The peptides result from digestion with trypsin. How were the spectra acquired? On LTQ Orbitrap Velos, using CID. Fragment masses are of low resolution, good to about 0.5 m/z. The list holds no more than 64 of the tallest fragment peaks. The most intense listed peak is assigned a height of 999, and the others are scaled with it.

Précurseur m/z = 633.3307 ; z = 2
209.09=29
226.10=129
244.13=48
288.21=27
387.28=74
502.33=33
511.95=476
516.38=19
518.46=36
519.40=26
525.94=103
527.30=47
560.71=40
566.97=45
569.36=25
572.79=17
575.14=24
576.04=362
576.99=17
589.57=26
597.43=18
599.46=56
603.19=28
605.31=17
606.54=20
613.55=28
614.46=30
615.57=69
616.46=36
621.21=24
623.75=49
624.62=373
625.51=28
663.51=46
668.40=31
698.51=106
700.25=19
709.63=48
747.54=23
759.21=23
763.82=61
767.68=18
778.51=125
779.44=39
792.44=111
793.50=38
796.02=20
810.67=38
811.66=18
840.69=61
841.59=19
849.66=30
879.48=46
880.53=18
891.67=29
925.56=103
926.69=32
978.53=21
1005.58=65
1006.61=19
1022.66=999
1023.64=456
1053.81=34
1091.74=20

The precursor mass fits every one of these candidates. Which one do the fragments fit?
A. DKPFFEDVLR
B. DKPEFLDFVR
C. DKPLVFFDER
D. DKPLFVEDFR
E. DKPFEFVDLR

Best fit: A
Counting the matched b and y ions gives 12 for A, 7 for B, 7 for C, 7 for D and 10 for E.

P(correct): 99%
Fragment assignments: 288.21 -> y2 | 387.28 -> y3 | 502.33 -> y4 | 778.51 -> y6 | 925.56 -> y7 | 1022.66 -> y8 | 511.95 -> y8(2+) | 576.04 -> y9(2+) | 244.13 -> b2 | 879.48 -> b7 | 978.53 -> b8 | 1091.74 -> b9 | 614.46 -> y5-17 | 1005.58 -> y8-17 | 226.10 -> b2-18 | 624.62 -> prec-18(2+) | 779.44 -> y6 isotope | 880.53 -> b7 isotope | 926.69 -> y7 isotope | 1006.61 -> y8-17 isotope | 1023.64 -> y8 isotope